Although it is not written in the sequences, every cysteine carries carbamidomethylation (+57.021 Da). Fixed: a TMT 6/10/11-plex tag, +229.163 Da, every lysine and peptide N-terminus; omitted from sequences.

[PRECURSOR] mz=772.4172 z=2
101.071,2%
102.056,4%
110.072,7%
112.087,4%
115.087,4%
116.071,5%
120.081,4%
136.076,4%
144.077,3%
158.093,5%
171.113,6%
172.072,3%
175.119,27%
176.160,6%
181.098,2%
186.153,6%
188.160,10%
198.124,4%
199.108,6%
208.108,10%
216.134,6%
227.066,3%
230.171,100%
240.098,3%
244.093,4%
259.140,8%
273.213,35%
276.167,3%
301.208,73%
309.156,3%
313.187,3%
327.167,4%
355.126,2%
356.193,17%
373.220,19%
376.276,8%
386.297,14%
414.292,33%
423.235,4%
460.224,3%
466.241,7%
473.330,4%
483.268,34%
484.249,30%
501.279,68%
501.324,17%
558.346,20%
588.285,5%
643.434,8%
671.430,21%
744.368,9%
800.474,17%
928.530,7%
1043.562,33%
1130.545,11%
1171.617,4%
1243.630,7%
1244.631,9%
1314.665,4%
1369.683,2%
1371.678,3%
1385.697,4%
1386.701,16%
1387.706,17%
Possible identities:
#1 AISGLEQDQPTR (confident)
Modifications: only the fixed ones; Calculated mass: 1542.8205 Da; Precursor error: -0.4 ppm; Matched intensity: 81%; Backbone bonds with an ion: 11 of 11; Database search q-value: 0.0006
Peak labels: 175.12: y1, 276.17: y2, 373.22: y3, 501.28: y4, 744.37: y6, 1130.55: y10, 1243.63: y11, 301.21: b1, 414.29: b2, 501.32: b3, 558.35: b4, 671.43: b5, 800.47: b6, 928.53: b7, 1043.56: b8, 1171.62: b9, 158.09: y1-NH3, 259.14: y2-NH3, 356.19: y3-NH3, 483.27: y4-H2O, 484.25: y4-NH3, 273.21: a1, 386.30: a2, 473.33: a3, 643.43: a5, 171.11: internal GL, 181.10: internal PT-H2O, 199.11: internal PT, 244.09: internal QD, 309.16: internal QPT-H2O, 327.17: internal QPT, 101.07: Imm-Q, 102.06: Imm-E, 112.09: Imm-R-NH3, 230.17: tag ion, 1244.63: y11 13C

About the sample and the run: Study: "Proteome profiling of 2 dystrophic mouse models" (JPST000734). The sample is from Mus musculus. The sample: strain: C57BL/6 background; material: tibialis anterior muscle; health: mixed: healthy and Duchenne muscular dystrophy models; time: 16 weeks of age; multiplexed genotypes: wild type, mdx, mdx52 (3 mice each); fraction: IEF fraction 38. Proteins were subjected to digestion with trypsin. The measurements used Q Exactive as the mass spectrometer and HCD for fragmentation.